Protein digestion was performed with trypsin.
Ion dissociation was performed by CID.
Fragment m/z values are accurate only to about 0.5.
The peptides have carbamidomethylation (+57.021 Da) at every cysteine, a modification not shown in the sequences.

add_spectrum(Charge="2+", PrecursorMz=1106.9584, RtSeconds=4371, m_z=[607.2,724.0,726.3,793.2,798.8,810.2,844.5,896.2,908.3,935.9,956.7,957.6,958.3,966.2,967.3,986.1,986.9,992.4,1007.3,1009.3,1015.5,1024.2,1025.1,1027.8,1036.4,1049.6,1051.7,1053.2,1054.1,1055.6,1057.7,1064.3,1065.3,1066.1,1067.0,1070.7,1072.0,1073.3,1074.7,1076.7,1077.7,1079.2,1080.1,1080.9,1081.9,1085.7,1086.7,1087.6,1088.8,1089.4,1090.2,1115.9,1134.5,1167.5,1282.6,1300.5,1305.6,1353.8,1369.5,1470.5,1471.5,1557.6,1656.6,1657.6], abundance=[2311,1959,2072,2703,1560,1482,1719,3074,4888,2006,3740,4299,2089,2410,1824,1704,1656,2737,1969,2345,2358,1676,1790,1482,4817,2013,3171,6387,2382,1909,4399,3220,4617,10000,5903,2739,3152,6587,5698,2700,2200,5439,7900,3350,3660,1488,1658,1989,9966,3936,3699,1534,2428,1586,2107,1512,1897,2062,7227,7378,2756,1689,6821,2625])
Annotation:
y5+	607.2
y7+ +DA	793.2
y8+ +D	908.3
y9+ +Q	1036.4
y10+ +M	1167.5
y11+ +D	1282.6
y12+ +S	1369.5
y13+ +T	1470.5
y14+ +W	1656.6
y16++ +TL	935.9
y17++ +L	992.4
y18++ +N	1049.6
b7+	844.5
b11+	1305.6
b6-NH3+	726.3
y13+ M+1	1471.5
y14+ M+1	1657.6
Best hit: DNLTLWTSDMQDDAGDEMR (0.99)
PTMs: none | Error: -1.2 ppm | Share of listed intensity explained: 27% | Bonds covered: 12 of 18 | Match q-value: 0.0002 | Measured neutral mass: 2211.902 Da | Stretches of unproven order: T4-L5, D13-A14, G15-R19